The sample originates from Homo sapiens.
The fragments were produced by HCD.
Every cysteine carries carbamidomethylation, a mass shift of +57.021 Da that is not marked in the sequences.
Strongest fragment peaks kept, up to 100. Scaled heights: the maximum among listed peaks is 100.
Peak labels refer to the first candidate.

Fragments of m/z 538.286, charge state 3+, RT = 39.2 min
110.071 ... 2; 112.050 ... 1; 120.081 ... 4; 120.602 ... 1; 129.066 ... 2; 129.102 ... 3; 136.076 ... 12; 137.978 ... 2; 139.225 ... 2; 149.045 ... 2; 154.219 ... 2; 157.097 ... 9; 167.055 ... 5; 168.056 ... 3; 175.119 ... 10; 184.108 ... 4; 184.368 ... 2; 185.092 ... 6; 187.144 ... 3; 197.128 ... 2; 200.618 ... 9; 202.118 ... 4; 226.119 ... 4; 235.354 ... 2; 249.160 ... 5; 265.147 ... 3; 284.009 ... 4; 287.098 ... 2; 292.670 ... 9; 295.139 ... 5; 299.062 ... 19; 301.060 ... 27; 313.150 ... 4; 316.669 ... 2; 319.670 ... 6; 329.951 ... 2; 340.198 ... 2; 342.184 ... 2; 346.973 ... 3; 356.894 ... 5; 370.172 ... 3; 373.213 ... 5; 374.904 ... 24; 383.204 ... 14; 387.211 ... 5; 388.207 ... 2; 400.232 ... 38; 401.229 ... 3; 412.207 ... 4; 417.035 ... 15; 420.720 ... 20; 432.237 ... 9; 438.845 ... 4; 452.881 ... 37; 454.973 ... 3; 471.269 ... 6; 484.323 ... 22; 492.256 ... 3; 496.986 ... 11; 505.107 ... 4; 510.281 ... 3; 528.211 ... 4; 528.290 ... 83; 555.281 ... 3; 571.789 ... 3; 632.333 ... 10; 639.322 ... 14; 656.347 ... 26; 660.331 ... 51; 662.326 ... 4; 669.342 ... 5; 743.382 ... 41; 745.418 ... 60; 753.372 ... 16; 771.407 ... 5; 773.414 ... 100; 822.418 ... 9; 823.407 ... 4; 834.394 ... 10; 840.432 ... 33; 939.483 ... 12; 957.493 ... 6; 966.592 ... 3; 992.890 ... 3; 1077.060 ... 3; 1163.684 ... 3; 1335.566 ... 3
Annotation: 175.119 [y1], 400.232 [y3], 200.618 [y3 2+], 471.269 [y4], 528.290 [y5], 656.347 [y6], 743.382 [y7], 840.432 [y8], 420.720 [y8 2+], 771.407 [y14 2+], 129.066 [b2], 432.237 [b4], 265.147 [b5 2+], 660.331 [b6], 773.414 [b7], 387.211 [b7 2+], 957.493 [b9], 571.789 [b11 2+], 383.204 [y3-NH3], 639.322 [y6-NH3], 822.418 [y8-H2O], 823.407 [y8-NH3], 412.207 [y8-NH3 2+], 939.483 [b9-H2O], 632.333 [a6], 745.418 [a7], 157.097 [internal PS-CO], 185.092 [internal PS], 226.119 [internal PQ], 295.139 [internal PSQ-H2O], 313.150 [internal PSQ], 342.184 [internal PML], 370.172 [internal PSQG], 401.229 [internal FRP], 120.081 [Imm-F]
Proposed peptide: AGFRPMLPSQGAPQR
Conf.: 0.99
Competing matches: none found
Modified residues: none | Matched intensity: 65% | Organism: Homo sapiens | Neutral mass: 1611.836 Da